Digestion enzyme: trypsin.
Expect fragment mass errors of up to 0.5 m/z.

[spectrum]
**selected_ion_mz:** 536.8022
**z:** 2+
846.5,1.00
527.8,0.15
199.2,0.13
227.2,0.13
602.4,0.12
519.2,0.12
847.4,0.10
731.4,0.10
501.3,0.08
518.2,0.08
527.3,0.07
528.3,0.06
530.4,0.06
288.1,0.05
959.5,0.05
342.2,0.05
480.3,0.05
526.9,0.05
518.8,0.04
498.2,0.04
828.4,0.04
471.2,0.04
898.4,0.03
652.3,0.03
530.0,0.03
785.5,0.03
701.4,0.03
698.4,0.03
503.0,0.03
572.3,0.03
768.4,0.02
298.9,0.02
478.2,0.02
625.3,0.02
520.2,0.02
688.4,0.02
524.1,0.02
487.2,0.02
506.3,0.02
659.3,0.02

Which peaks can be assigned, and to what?
288.1: y_2
501.3: y_4
602.4: y_5
731.4: y_6
846.5: y_7
959.5: y_8
480.3: y_8++
227.2: b_2
342.2: b_3
471.2: b_4
572.3: b_5
785.5: b_7
898.4: b_8
828.4: y_7-H2O
768.4: b_7-NH3
199.2: a_2
527.8: precursor-H2O++
847.4: y_7 M+1

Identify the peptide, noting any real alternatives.
ILDETNVLR - 99%

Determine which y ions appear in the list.
y2, y4, y5, y6, y7 and y8.

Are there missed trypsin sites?
It has none.

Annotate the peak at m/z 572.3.
m/z 572.3 is assigned as b_5, that is, the first 5 residues (ILDET), charge 1+.

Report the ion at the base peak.
At m/z 846.5 the ion is y_7, which denotes the last 7 residues (DETNVLR), charge 1+.